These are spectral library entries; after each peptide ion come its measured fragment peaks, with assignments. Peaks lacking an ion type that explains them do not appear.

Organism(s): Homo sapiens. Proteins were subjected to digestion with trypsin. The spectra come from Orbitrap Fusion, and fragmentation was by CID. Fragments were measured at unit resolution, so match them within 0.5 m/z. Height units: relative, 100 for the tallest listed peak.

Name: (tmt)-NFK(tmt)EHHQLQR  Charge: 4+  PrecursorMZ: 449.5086
341.28(67) (y5^2)
409.78(24) (y6^2)
416.26(19) (y3)
418.16(48) (b6^3)
489.39(71) (b4^2)
544.19(61) (y4)
545.08(15) (y4 M+1)
557.80(100) (b5^2)
626.65(11) (b6^2)
Match probability: 0.95

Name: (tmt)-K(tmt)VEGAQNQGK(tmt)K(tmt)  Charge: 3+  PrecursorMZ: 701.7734
376.21(21) (y1)
593.44(50) (b7^2)
645.07(100) (y8^2)
658.60(50) (a2)
686.54(32) (b2)
759.11(35) (y10^2)
790.55(36) (y3)
918.69(37) (y4)
943.70(29) (b5)
1185.83(16) (b7)
Match probability: 0.99